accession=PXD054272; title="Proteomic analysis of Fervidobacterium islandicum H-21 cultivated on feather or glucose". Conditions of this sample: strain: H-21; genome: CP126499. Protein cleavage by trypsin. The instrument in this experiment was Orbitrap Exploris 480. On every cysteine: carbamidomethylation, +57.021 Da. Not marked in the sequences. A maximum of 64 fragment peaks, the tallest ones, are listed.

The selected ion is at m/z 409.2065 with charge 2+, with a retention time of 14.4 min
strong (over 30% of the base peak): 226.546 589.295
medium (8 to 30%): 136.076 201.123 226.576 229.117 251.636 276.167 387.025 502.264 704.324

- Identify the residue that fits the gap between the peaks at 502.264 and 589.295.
  They sit 87.031 apart, and that matches serine (S) (residue mass 87.032).

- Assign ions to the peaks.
  276.17 [y2 +TR], 502.26 [y4 +PE], 251.64 [y4++], 589.30 [y5 +S], 704.32 [y6 +D], 229.12 [b2 +ID], 201.12 [a2]

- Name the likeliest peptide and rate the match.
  {"IDSPETR": "99%"}

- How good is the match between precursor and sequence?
  The error is +0.9 ppm, given a calculated m/z of 409.2061.